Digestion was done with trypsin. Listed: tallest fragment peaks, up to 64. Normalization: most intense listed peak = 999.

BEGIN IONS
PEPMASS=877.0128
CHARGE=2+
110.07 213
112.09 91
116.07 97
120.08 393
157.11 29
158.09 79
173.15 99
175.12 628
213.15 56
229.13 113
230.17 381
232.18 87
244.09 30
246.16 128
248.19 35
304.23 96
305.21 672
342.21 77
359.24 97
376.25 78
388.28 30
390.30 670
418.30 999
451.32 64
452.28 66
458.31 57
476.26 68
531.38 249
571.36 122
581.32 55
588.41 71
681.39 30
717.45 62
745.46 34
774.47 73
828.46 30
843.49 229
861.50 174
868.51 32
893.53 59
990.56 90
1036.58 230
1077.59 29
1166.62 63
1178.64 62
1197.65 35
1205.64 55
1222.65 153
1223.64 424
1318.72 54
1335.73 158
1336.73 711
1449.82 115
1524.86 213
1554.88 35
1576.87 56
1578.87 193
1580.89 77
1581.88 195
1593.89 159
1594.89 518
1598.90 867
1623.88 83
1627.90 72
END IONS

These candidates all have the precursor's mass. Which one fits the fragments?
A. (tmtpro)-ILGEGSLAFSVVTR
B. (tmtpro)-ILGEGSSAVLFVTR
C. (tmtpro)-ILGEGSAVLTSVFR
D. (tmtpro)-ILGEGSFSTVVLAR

Choose D, (tmtpro)-ILGEGSFSTVVLAR.

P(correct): 99%
Identified fragments:
- imm R-NH3, 112.09
- imm F, 120.08
- y1-NH3, 158.09
- y1, 175.12
- y2-NH3, 229.13
- y2, 246.16
- whole tag, 305.21
- y3-NH3, 342.21
- y3, 359.24
- a1, 390.30
- b1, 418.30
- y4, 458.31
- b2, 531.38
- b3, 588.41
- b4, 717.45
- y7, 745.46
- b5, 774.47
- b6-H2O, 843.49
- b6, 861.50
- prec-NH3++, 868.51
- b7-H2O, 990.56
- y10, 1036.58
- b8-H2O, 1077.59
- b9-H2O, 1178.64
- y12, 1222.65
- y13, 1335.73